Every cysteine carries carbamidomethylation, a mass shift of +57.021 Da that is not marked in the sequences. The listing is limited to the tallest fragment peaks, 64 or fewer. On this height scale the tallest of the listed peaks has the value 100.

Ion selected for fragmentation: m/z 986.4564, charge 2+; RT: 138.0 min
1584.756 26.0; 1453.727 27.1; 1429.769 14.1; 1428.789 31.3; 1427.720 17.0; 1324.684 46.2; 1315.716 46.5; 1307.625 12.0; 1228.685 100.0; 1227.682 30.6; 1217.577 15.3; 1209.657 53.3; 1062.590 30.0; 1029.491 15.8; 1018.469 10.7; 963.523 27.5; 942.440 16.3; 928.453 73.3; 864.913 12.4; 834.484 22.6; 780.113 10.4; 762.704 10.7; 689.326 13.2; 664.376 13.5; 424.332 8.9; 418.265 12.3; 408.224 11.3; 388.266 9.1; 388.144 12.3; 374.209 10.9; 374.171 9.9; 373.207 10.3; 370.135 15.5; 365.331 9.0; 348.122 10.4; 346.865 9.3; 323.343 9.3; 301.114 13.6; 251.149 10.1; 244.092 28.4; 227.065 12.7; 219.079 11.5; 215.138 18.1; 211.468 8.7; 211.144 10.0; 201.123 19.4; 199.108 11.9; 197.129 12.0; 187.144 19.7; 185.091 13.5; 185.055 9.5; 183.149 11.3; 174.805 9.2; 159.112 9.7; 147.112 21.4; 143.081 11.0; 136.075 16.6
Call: DQGSMEDFVEGLRVFDK
How sure: secure, 99%
Mods: none | Molecular formula: C85H130N22O30S | Calculated mass: 1970.9044 Da | Intensity explained: 34% | From protein: EF-hand domain-containing protein (zgc:153867, A0A671X442) | Protein positions: 140-156 | Protein's organism: Sparus aurata | Precursor neutral mass: 1970.898 Da
Marked peaks:
147.112: y1
227.065: b2-NH3
244.092: b2
301.114: b3
348.122: int SME
370.135: b4-H2O
388.144: b4
664.376: y5
834.484: y7
864.913: y15++
963.523: y8
1062.590: y9
1209.657: y10
1324.684: y11
1453.727: y12
1584.756: y13

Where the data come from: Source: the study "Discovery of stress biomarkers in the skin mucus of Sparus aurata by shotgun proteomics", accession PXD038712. Taxon: Sparus aurata. Conditions of this sample: material: skin mucus; treatment: hypoxia. Proteins were digested with trypsin. Instrument: Q Exactive.